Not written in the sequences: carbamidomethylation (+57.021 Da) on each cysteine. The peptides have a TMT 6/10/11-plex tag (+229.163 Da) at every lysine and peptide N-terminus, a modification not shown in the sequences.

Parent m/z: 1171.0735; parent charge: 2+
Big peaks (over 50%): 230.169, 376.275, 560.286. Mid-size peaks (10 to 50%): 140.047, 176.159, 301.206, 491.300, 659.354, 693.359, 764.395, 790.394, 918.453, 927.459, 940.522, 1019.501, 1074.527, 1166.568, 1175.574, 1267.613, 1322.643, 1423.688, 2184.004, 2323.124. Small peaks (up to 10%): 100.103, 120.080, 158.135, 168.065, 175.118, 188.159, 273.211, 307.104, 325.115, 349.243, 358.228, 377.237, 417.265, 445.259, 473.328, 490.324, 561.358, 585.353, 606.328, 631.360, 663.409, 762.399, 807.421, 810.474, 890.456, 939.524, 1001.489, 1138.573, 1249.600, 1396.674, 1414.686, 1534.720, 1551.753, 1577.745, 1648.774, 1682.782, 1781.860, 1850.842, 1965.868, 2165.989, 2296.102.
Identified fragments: whole tag = 230.169, b4+ = 560.286, y1+ = 376.275, y2+ = 491.300, b5+ = 659.354, b7+ = 918.453, b6+ = 790.394, y4+ = 693.359, y5+ = 764.395, y6+ = 927.459, y7+ = 1074.527, b8+ = 1019.501, y8+ = 1175.574, b1+ = 301.206, y10+ = 1423.688, b10+ = 1267.613, y9+ = 1322.643, b9+ = 1166.568, a1+ = 273.211, y3+ = 606.328, y13+ = 1781.860, b2+ = 358.228, y12+ = 1682.782, b12+ = 1577.745, b3+ = 445.259, b11+ = 1414.686, b10-H2O+ = 1249.600, y11+ = 1551.753, a7+ = 890.456, b13+ = 1648.774, b11-H2O+ = 1396.674, b16+ = 1965.868, b8-H2O+ = 1001.489, immonium F = 120.080, a6+ = 762.399, b15+ = 1850.842, a5+ = 631.360, a3+ = 417.265, a9+ = 1138.573, y11-NH3+ = 1534.720
Top hit: AGSDVMQTFTFYASDDK - almost certain
Modified residues: only the fixed ones; Theoretical neutral mass: 2340.1350 Da; Cleavages seen: 16 of 16; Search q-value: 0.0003; Protein match: Hcy-binding domain-containing protein (NEMVEDRAFT_v1g236455, A7RLS1)

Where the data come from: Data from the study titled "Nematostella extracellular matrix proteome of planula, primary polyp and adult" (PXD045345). Material from Nematostella vectensis was analysed. Recorded for this sample: material: decellularized mesoglea (extracellular matrix). Digestion of the proteins employed trypsin. Acquisition was done on Q Exactive.